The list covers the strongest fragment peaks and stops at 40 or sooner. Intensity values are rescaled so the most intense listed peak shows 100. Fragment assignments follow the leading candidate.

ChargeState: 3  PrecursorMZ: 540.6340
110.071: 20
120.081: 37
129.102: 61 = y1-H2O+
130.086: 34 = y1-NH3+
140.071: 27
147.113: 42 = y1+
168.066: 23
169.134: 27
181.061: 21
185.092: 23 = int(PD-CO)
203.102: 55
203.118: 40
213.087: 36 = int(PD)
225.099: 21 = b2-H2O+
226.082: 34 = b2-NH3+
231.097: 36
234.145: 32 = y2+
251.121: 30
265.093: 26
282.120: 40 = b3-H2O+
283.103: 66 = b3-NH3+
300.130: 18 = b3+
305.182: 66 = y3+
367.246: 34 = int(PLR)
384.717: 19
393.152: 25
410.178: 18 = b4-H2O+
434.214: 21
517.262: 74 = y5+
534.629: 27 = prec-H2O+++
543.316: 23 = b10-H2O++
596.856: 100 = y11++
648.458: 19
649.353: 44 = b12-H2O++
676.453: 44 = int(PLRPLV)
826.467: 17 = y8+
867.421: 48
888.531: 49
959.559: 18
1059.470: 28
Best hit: QNGQPLRPLVPDASK [99%]
PTMs: none | Chemical formula: C70H118N22O22 | Theoretical neutral mass: 1618.8791 Da | Mass error: +0.7 ppm | Matched intensity: 60% | Backbone bonds with an ion: 7 of 14 | Species: Homo sapiens | Precursor neutral mass: 1618.880 Da

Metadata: Derived from Homo sapiens. For these spectra the fragmentation method was HCD.